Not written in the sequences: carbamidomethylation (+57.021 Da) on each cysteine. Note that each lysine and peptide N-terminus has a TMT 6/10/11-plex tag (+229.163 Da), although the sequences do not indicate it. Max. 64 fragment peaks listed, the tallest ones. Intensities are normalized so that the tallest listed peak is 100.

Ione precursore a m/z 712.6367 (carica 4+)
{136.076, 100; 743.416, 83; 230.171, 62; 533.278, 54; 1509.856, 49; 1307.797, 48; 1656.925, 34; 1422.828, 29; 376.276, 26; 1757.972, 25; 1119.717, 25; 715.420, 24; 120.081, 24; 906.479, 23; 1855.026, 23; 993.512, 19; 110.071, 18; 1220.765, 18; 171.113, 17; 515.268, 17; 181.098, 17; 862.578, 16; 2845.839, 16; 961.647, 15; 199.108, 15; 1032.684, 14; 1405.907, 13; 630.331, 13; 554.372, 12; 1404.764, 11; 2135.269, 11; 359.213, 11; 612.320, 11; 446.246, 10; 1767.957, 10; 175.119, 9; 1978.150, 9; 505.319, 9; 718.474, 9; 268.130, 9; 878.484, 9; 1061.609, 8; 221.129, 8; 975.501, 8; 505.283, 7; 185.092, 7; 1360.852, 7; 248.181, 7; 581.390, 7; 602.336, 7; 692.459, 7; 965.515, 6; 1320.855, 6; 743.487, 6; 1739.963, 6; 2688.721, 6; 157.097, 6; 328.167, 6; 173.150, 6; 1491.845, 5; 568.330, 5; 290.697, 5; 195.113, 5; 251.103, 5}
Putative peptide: ESSPLYSPTFSDSTSAVKEK
Chance of being right: 99%
PTMs: only the fixed ones | Molecular formula: C118[13C]12H206N25[15N]3O42 | Matched intensity: 81% | Cleavages seen: 19 of 19 | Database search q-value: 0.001 | Protein match: Microtubule-associated protein 1B (MAP1B, P46821) | Observed mass: 2846.518 Da
Ions assigned: Y immonium at 136.076 | b(5) at 743.416 | cleaved tag at 230.171 | b(3) at 533.278 | y(10) at 1509.856 | y(8) at 1307.797 | y(11) at 1656.925 | y(9) at 1422.828 | y(1) at 376.276 | y(12) at 1757.972 | y(6) at 1119.717 | a(5) at 715.420 | F immonium at 120.081 | b(6) at 906.479 | y(13) at 1855.026 | b(7) at 993.512 | y(7) at 1220.765 | int AV at 171.113 | b(3)-18 at 515.268 | int PT-18 at 181.098 | y(3) at 862.578 | y(4) at 961.647 | int PT at 199.108 | y(5) at 1032.684 | b(4) at 630.331 | b(1) at 359.213 | b(4)-18 at 612.320 | b(2) at 446.246 | y(2) at 505.319 | a(6) at 878.484 | b(7)-18 at 975.501 | a(3) at 505.283 | int SP at 185.092 | a(4) at 602.336 | a(7) at 965.515 | y(12)-18 at 1739.963 | int SP-28 at 157.097 | y(10)-18 at 1491.845 | int YS at 251.103

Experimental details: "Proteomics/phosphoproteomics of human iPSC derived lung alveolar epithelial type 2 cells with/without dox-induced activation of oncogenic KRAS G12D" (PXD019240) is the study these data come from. The specimen is from Homo sapiens. Experimental condition: strain: iPSC line with NKX2-1 GFP and SFTPC tdTomato reporters; material: iPSC-derived alveolar epithelial type 2 cells; genotype: doxycycline-inducible KRAS G12D in AAVS1; extract: whole proteome; tmt mix: doxycycline vs vehicle. Digest: trypsin. Tandem mass spectra were obtained on Q Exactive HF-X. Processing: isotope clusters collapsed and converted to charge 1; other peaks left as measured.